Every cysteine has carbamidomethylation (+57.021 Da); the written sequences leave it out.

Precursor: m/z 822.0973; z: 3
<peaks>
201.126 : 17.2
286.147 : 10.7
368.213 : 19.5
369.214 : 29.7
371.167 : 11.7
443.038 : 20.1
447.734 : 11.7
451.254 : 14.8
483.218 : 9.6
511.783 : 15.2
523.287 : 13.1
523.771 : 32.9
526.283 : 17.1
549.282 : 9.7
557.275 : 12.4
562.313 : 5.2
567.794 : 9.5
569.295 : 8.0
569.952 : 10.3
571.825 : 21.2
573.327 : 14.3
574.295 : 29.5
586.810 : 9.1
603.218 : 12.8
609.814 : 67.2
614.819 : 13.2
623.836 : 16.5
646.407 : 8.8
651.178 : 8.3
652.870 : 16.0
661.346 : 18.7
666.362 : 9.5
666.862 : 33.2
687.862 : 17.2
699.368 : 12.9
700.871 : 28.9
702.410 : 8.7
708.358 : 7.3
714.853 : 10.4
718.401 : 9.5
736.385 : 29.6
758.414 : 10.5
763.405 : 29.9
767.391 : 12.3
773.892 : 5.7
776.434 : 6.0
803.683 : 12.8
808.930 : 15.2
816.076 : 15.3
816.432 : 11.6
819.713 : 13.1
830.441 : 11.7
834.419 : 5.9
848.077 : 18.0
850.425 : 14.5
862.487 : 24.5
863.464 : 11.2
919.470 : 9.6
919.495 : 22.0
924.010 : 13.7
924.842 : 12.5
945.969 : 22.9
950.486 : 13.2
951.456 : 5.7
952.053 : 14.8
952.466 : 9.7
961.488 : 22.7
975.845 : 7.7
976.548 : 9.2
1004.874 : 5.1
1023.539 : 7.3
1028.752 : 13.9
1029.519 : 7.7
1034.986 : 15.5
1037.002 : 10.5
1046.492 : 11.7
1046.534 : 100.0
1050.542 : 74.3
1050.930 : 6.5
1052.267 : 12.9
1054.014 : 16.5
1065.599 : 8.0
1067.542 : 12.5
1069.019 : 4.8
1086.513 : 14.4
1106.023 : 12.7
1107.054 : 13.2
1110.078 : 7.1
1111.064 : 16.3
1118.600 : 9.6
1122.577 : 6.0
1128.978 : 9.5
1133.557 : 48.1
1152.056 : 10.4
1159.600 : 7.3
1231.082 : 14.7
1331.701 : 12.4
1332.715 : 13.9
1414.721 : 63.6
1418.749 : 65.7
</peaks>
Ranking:
* SGVPAHTIVGMPALSPTMSQGNIAK: 99%
Chemical formula: C106H178N30O33S2; Mass error: +3.5 ppm; Explained intensity: 49%; Bonds covered: 14 of 24; Neutral mass: 2463.270 Da; Residues whose order the peaks leave open: S1-V3, P4-H6, T7-I8, M18-N22, I23-A24
Interpreted peaks: y_2-NH3 at 201.126, internal PALS at 369.214, b_10-H2O(2+) at 451.254, y_10(2+) at 523.771, b_6 at 549.282, b_12(2+) at 574.295, b_13(2+) at 609.814, y_12-H2O(2+) at 614.819, y_12(2+) at 623.836, b_14(2+) at 666.362, y_7-H2O at 699.368, b_15-H2O(2+) at 700.871, b_16(2+) at 758.414, b_8 at 763.405, b_17(2+) at 808.930, parent-H2O(3+) at 816.076, parent-NH3(3+) at 816.432, b_9 at 862.487, b_10 at 919.495, y_10-NH3 at 1029.519, y_10 at 1046.534, b_11 at 1050.542, b_22(2+) at 1067.542, y_22(2+) at 1111.064, y_11 at 1133.557, b_24(2+) at 1159.600, b_14 at 1331.701, b_14+i at 1332.715, y_14 at 1414.721, b_15 at 1418.749

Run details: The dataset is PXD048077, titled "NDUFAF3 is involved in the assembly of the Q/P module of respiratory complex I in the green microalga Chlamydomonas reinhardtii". Source organism: Chlamydomonas reinhardtii. The sample: material: purified mitochondria; extract: immunoprecipitation eluate. The digestion used trypsin. Run on Q Exactive.